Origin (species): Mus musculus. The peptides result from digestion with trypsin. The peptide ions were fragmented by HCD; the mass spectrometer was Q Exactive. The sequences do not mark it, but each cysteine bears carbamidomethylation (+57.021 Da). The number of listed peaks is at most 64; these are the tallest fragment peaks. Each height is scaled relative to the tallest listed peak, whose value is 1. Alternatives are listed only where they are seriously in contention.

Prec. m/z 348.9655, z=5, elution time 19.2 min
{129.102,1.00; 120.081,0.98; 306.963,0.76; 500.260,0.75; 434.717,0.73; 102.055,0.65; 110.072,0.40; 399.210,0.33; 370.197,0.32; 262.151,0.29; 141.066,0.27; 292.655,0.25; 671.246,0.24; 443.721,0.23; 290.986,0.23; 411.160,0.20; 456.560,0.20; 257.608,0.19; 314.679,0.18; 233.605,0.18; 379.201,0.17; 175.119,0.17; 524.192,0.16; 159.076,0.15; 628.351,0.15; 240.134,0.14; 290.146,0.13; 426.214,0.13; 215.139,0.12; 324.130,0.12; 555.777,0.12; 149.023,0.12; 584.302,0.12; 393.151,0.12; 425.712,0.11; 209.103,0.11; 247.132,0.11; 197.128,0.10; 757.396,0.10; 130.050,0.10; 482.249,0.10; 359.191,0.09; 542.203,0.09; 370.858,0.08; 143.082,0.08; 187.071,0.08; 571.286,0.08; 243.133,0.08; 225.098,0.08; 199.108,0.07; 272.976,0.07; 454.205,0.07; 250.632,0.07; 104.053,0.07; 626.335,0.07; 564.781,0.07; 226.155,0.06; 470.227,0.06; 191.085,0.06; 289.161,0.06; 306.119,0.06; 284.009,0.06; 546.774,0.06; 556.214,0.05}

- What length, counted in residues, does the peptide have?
  Number of residues: 15.

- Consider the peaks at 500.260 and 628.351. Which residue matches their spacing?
  The two peaks differ by 128.091; this matches lysine (K), residue mass 128.095.

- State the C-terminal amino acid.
  Arginine, symbol R.

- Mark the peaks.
  175.119 -> y1, 262.151 -> y2, 399.210 -> y3, 500.260 -> y4, 250.632 -> y4 2+, 628.351 -> y5, 314.679 -> y5 2+, 757.396 -> y6, 379.201 -> y6 2+, 443.721 -> y7 2+, 564.781 -> y9 2+, 187.071 -> b2, 482.249 -> y4-H2O, 370.197 -> y6-H2O 2+, 434.717 -> y7-H2O 2+, 555.777 -> y9-H2O 2+, 159.076 -> a2, 324.130 -> DAH internal, 359.191 -> EKT internal, 411.160 -> DAHS internal, 102.055 -> immonium E, 104.053 -> immonium M, 110.072 -> immonium H

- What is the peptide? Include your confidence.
  ADAHSMELEEKTHSR (confidence 99%)

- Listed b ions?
  b2.

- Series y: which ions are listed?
  y1, y2, y3, y4, y5, y6, y7 and y9.

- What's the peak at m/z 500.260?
  m/z 500.260 is identified as y4, representing the last 4 residues (THSR), charge 1+.

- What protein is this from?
  Secretogranin-1 (Chgb, P16014), residues 216 to 230.